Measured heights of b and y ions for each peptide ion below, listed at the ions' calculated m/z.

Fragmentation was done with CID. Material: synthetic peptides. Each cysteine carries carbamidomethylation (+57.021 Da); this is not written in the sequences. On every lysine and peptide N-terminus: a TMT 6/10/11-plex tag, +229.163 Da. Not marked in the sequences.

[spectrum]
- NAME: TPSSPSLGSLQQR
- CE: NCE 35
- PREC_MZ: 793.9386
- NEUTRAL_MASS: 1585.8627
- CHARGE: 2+
#mz	rel. int.	label
1256.659	999	y12
331.218	310	b1
985.543	230	y9
602.335	120	b4
303.178	100	y2
688.374	90	y6
899.504	70	b7
628.833	60	y12++
786.419	60	b6
1072.575	60	y10
1156.641	50	b10
1159.607	50	y11
1284.700	50	b11
1412.758	50	b12
1043.557	40	b9
515.303	30	b3
801.458	30	y7
431.236	20	y3
536.791	20	y10++
544.320	20	y4
631.352	20	y5
956.525	20	b8
493.275	10	y9++

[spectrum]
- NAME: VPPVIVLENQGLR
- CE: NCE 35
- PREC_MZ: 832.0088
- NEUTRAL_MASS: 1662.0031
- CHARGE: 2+
#mz	rel. int.	label
667.893	999	y12++
1334.779	839	y12
329.239	260	b1
587.326	90	y5
928.521	90	y8
1041.605	80	y9
1237.726	60	y11
716.369	40	y6
619.367	30	y11++
1076.692	30	b8
622.413	20	b4
735.497	20	b5
1140.674	20	y10
570.840	10	y10++
947.649	10	b7
1318.793	10	b10

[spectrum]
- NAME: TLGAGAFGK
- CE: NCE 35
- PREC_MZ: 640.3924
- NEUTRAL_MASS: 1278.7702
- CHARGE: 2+
#mz	rel. int.	label
836.483	999	y7
708.424	709	y5
580.366	549	y3
949.567	539	y8
572.361	529	b4
433.297	480	y2
331.218	450	b1
501.323	420	b3
444.302	410	b2
700.419	400	b6
629.382	360	b5
376.276	320	y1
847.488	310	b7
779.461	290	y6
651.403	200	y4
904.509	130	b8
475.287	10	y8++

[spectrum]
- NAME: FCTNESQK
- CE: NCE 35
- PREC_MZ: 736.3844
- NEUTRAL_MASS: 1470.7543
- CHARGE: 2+
#mz	rel. int.	label
1095.530	999	y7
591.366	909	y3
881.402	899	b5
1096.493	480	b7
376.276	460	y1
377.239	420	b1
935.500	390	y6
720.409	330	y4
834.452	320	y5
537.269	310	b2
504.334	270	y2
752.360	220	b4
968.435	180	b6
638.317	160	b3
468.253	20	y6++
548.269	10	y7++

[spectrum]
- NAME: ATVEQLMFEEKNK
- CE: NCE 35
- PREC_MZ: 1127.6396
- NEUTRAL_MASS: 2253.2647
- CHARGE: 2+
#mz	rel. int.	label
871.509	999	b6
1252.730	979	y6
1383.771	829	y7
847.577	799	y3
976.619	779	y4
1105.662	769	y5
758.425	749	b5
977.540	729	y12++
1002.549	719	b7
630.366	529	b4
940.005	380	b12++
1278.660	360	b9
1496.855	360	y8
1407.703	340	b10
1753.956	260	y10
1149.618	240	b8
501.323	220	b3
882.984	210	b11++
1624.913	210	y9
402.255	200	b2
927.016	190	y11++
490.319	150	y2
692.389	150	y7++
812.960	150	y9++
376.276	140	y1
1879.004	140	b12
1853.024	110	y11
1954.072	100	y12
877.482	80	y10++
1764.961	80	b11
626.869	70	y6++
748.931	50	y8++

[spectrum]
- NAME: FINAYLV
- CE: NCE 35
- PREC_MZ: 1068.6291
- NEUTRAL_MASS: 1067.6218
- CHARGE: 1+
#mz	rel. int.	label
951.550	999	b6
838.466	959	b5
675.403	410	b4
604.366	230	b3
490.323	120	b2
377.239	70	b1

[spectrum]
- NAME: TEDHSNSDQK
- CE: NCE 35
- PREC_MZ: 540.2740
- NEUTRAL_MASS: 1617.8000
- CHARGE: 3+
#mz	rel. int.	label
558.244	999	b8++
504.334	971	y2
400.193	605	b5++
457.214	535	b6++
706.393	492	y4
376.276	436	y1
619.361	422	y3
712.346	422	b4
356.677	408	b4++
500.730	380	b7++
522.767	380	y7++
575.287	380	b3
820.436	310	y5
460.260	281	b2
622.273	239	b9++
580.281	225	y8++
454.238	113	y6++
907.468	98	y6
331.218	56	b1
799.378	56	b5
252.671	42	y2++
188.642	28	y1++
310.184	28	y3++
353.700	14	y4++
410.722	14	y5++

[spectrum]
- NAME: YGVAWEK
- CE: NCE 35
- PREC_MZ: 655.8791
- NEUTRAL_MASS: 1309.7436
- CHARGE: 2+
#mz	rel. int.	label
762.435	999	y4
549.323	769	b3
918.525	729	y6
376.276	649	y1
691.398	629	y3
620.361	609	b4
935.482	500	b6
450.255	460	b2
505.318	370	y2
393.234	310	b1
806.440	240	b5
861.503	160	y5

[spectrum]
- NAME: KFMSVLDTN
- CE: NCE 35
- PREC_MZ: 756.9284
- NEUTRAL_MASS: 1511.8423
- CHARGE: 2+
#mz	rel. int.	label
640.378	999	b7++
690.902	200	b8++
582.864	180	b6++
526.322	160	b5++
476.788	80	b4++
734.497	40	b2
1051.637	40	b5
587.428	30	b1
1164.722	30	b6
865.537	20	b3
952.569	20	b4
1279.748	20	b7

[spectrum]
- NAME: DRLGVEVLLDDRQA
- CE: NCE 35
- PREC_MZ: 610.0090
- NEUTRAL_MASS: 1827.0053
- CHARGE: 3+
#mz	rel. int.	label
671.404	999	b4
670.393	809	b10++
489.242	599	y4
727.906	500	b11++
556.337	370	b8++
450.261	360	b6++
374.215	210	y3
499.795	170	b7++
717.353	130	y6
830.437	110	y7
742.415	70	y13++
929.505	70	y8
579.312	50	y10++
612.879	40	b9++
345.197	30	b1
385.740	30	b5++
501.298	30	b2
529.777	30	y9++
899.515	30	b6
998.583	30	b7
251.153	20	b2++
336.206	20	b4++
770.472	20	b5
805.957	20	b12++
1111.667	20	b8
465.256	10	y8++
1058.548	10	y9

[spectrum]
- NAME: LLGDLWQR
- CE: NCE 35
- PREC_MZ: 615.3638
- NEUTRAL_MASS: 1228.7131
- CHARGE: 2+
#mz	rel. int.	label
628.387	999	b4
602.341	969	y4
741.471	210	b5
887.473	200	y7
343.254	180	b1
456.338	130	b2
774.389	120	y6
927.550	120	b6
1055.609	110	b7
513.360	50	b3
175.119	20	y1
489.257	20	y3
717.368	20	y5
303.178	10	y2